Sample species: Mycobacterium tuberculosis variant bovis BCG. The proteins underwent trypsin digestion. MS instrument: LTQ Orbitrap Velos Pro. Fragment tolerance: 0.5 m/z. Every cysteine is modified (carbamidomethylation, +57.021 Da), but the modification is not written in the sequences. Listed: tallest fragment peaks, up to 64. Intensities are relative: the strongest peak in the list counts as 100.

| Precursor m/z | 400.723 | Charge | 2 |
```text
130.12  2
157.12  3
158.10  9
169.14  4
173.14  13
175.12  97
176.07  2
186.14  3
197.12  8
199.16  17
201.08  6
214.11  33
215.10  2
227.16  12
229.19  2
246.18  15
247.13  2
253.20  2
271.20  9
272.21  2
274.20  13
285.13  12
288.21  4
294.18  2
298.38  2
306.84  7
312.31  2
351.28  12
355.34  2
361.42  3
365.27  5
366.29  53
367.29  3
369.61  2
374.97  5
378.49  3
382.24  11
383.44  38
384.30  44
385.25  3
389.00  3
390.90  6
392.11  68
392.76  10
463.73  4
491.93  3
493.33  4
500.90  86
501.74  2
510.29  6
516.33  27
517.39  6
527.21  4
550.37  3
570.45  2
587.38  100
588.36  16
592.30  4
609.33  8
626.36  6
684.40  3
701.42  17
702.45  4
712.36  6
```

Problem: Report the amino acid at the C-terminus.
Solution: R, that is, arginine.

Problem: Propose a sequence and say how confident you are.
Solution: VNANQVR
Probability: 95%
Lower-ranked matches: none close

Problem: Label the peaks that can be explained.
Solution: 587.38 y5, 175.12 y1, 392.11 precursor-18^2, 384.30 y3-18, 214.11 b2, 516.33 y4, 701.42 y6, 588.36 y5 isotope, 274.20 y2, 285.13 b3, 351.28 y6^2, 382.24 b4-17, 158.10 y1-17, 609.33 b6-17, 197.12 b2-17, 510.29 b5-17, 517.39 y4 isotope, 626.36 b6, 527.21 b5, 702.45 y6 isotope, 157.12 y1-18, 186.14 a2, 684.40 y6-17

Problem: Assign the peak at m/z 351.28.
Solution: The peak at m/z 351.28 is assigned to y6^2, which represents the last 6 residues (NANQVR), charge 2+.

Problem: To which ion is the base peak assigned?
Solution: Ion y5 is the peak at m/z 587.38: the last 5 residues (ANQVR), charge 1+.